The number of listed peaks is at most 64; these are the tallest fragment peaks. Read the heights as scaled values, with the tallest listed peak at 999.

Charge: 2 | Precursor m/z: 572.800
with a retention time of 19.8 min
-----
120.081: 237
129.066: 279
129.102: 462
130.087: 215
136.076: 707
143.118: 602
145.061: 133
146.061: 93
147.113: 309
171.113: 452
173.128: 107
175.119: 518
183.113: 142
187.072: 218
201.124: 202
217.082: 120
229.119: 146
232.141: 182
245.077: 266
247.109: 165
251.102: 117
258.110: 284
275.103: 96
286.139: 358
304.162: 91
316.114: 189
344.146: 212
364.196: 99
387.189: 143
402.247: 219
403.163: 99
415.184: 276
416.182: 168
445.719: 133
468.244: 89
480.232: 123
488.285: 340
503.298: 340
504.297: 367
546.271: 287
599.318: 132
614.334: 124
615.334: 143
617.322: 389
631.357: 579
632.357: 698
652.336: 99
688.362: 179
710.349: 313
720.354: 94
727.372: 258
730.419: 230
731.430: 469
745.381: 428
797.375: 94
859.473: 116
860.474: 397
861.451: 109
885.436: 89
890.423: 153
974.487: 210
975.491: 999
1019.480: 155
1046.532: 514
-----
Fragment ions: 143.118 (a2), 171.113 (b2), 175.119 (y1), 232.141 (y2), 286.139 (b3), 316.114 (internal-ADE), 344.146 (internal-DEV), 387.189 (a4), 402.247 (y4), 415.184 (b4), 503.298 (y5), 614.334 (y6-NH3), 631.357 (y6), 730.419 (y7), 859.473 (y8), 974.487 (y9)
Top hit: VADEVQTGLGR [firm, 99%]
Modifications: none; Chemical formula: C47H81N15O18; Calculated mass: 1143.5884 Da; Matched intensity: 29%; Neutral mass: 1143.585 Da; Residues whose order the peaks leave open: V1-A2, G8-L9

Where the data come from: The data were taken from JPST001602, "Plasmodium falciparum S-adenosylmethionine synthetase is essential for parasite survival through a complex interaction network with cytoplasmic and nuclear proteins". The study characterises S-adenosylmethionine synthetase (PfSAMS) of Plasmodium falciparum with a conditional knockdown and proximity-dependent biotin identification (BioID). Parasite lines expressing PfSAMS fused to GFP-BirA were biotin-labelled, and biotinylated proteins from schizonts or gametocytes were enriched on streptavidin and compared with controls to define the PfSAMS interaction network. Conditions of this sample: organism: Plasmodium falciparum; strain: NF54; extract: streptavidin pull-down of biotinylated proteins; method: nanoLC-MS/MS Orbitrap Exploris 480 DDA positive mode. The digestion used trypsin. MS/MS fragmentation: HCD.